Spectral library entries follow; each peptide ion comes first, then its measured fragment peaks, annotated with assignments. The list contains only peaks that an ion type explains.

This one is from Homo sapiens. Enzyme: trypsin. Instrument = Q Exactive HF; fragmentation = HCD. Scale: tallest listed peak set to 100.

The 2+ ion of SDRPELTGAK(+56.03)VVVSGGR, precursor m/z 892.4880
157.109 4 y1-18
158.092 7 y1-17
175.120 18 y1
227.103 6 internal PE
272.136 4 y3-17
331.172 6 a3
342.143 5 b3-17
359.168 45 b3
376.196 7 y4
475.266 5 y5
556.293 5 b10^2
574.331 7 y6
585.266 9 b5
605.825 6 b11^2
673.407 4 y7
713.404 7 y14^2
782.953 10 y15-17^2
791.459 100 y15^2
857.518 5 y8
883.484 20 precursor-18^2
927.463 4 b9
985.587 14 y10
1086.622 19 y11
1111.581 7 b10
1182.658 4 a11
1199.717 11 y12
1210.646 7 b11
1309.713 7 b12
1408.782 8 b13
1425.813 43 y14
1609.850 5 b16
Est. probability: 90%